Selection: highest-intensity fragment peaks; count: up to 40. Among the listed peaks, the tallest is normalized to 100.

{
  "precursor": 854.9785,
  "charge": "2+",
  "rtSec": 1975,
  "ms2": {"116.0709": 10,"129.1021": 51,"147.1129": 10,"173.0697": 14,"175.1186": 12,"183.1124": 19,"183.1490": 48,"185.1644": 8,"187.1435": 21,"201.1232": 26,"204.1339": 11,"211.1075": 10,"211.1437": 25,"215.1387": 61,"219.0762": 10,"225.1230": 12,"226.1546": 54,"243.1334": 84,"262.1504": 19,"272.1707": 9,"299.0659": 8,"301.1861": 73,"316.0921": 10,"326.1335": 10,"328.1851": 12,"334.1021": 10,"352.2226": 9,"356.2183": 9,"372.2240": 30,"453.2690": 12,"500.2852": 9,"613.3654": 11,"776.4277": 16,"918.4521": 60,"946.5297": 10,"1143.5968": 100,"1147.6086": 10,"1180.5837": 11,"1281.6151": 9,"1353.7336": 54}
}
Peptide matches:
1) EIIPIPKPSTEIESR (50%)
2) EIIPIPKPSTELESR (50%)
Observed mass: 1707.942 Da
Fragment annotation under the best match:
- y1, 175.1186
- y2, 262.1504
- y8, 918.4521
- y10, 1143.5968
- y12, 1353.7336
- b2, 243.1334
- b3, 356.2183
- b4, 453.2690
- b2-H2O, 225.1230
- a2, 215.1387
- internal-IP-CO, 183.1490
- internal-IP, 211.1437
- internal-PK, 226.1546

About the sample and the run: The sample material stems from Prorocentrum donghaiense. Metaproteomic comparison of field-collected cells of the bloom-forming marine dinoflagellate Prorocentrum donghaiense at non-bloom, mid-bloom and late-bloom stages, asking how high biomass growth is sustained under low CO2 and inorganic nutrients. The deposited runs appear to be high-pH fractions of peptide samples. Sample conditions: material: cells (field phytoplankton); setting: coastal sea, dinoflagellate bloom area; extract: tryptic peptides, high-pH reversed-phase fraction. For digestion, trypsin was used. Peptides were fragmented with HCD and the spectra were recorded on Q Exactive HF.